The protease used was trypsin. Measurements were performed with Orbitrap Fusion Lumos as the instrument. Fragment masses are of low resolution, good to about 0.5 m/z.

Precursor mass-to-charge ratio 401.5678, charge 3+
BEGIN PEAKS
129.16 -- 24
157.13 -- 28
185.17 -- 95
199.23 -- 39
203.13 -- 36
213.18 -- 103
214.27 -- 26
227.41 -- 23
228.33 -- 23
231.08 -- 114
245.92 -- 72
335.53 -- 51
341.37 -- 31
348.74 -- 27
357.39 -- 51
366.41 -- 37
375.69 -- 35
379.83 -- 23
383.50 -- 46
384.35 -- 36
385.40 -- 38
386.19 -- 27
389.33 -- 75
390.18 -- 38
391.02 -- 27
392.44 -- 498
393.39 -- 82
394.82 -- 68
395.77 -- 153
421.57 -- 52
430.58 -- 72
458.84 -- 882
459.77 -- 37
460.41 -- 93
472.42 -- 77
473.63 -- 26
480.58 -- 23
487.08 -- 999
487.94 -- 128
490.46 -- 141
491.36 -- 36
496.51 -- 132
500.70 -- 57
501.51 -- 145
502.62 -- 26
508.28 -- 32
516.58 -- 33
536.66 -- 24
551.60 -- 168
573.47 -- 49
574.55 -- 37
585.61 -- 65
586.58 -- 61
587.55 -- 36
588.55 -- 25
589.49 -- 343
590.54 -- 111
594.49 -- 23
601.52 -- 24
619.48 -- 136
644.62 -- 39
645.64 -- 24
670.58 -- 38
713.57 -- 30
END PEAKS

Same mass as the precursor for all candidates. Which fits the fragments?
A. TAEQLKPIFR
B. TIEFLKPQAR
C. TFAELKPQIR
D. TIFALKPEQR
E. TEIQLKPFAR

E, peptide TEIQLKPFAR. b and y ions with a match: 3 for A, 5 for B, 1 for C, 4 for D and 12 for E.

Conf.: 0.99
Fragment assignments: b2-H2O (213.18) | b2 (231.08) | precursor-H2O³⁺ (395.77) | y8²⁺ (487.08) | y4 (490.46) | y4 iso1 (491.36) | y9²⁺ (551.60) | b5 (585.61) | b6 (713.57)